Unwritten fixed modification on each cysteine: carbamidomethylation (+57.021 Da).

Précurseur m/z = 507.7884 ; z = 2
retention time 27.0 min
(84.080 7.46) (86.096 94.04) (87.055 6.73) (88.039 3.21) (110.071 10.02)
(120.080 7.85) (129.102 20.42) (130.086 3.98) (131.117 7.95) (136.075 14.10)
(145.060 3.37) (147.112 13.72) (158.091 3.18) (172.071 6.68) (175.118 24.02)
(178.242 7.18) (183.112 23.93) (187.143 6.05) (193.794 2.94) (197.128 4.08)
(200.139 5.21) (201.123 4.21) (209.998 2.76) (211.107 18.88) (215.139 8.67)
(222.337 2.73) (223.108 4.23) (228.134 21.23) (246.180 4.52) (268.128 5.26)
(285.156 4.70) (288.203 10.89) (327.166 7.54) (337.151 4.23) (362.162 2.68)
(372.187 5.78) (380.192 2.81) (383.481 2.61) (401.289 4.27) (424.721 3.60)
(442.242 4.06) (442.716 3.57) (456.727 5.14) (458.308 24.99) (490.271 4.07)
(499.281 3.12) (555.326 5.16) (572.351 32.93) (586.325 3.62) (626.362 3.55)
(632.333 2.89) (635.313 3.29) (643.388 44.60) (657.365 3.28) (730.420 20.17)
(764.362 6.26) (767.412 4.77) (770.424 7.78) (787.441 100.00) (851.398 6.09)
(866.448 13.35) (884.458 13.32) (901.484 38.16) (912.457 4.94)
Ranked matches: {"LNGSANGLIR": "99%"}
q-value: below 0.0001
Fragment ions:
| m/z | ion |
|---|---|
| 86.096 | immonium L/I |
| 87.055 | immonium N |
| 145.060 | GS internal |
| 158.091 | y1-NH3 |
| 172.071 | NG internal |
| 175.118 | y1 |
| 200.139 | a2 |
| 211.107 | b2-NH3 |
| 228.134 | b2 |
| 268.128 | b3-NH3 |
| 285.156 | b3 |
| 288.203 | y2 |
| 372.187 | b4 |
| 401.289 | y3 |
| 442.242 | y9-H2O²⁺ |
| 458.308 | y4 |
| 555.326 | y5-NH3 |
| 572.351 | y5 |
| 626.362 | y6-NH3 |
| 643.388 | y6 |
| 730.420 | y7 |
| 787.441 | y8 |
| 884.458 | y9-NH3 |
| 901.484 | y9 |

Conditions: The origin of the sample is Prevotella intermedia ATCC 25611 = DSM 20706. Sample details: strain: ATCC 25611; medium: brain-heart infusion and tryptic soy broth with hemin, vitamin K and cysteine; time: 24 h growth. The digesting enzyme was trypsin. Acquisition instrument: Orbitrap Fusion Lumos.